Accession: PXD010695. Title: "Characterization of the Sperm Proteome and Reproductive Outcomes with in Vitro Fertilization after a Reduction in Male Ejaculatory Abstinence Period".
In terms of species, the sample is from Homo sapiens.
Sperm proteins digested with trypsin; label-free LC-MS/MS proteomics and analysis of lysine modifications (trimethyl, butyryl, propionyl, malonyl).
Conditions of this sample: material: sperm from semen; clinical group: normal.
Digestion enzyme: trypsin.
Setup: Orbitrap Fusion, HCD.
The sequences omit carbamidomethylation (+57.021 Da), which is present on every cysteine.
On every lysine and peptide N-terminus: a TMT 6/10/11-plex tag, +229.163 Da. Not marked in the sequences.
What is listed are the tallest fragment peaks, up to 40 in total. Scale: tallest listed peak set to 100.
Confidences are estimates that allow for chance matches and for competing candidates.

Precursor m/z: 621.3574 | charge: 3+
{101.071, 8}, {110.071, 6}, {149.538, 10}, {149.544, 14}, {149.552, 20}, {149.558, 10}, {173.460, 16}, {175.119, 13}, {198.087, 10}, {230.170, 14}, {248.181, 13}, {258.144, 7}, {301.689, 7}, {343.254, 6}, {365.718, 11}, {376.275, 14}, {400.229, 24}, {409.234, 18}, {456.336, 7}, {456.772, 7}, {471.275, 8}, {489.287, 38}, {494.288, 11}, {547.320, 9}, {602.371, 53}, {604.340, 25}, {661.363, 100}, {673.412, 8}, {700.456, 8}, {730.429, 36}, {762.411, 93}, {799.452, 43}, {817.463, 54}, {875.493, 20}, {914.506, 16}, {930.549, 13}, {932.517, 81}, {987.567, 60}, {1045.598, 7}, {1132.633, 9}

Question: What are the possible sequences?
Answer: GTTLQSLGLTGGSATIR (0.99)

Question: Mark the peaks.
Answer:
mz,ion
175.12,y1
547.32,y5
604.34,y6
661.36,y7
762.41,y8
875.49,y9
932.52,y10
1045.60,y11
1132.63,y12
489.29,b3
602.37,b4
730.43,b5
817.46,b6
930.55,b7
987.57,b8
914.51,y10-H2O
471.28,b3-H2O
799.45,b6-H2O
258.14,int(SLG)
101.07,imm Q
230.17,whole tag

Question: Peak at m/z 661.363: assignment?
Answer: m/z 661.363 corresponds to y7, i.e. the last 7 residues (GGSATIR), charge 1+.

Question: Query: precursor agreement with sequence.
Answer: With a calculated m/z of 621.3563, the error comes to +1.7 ppm.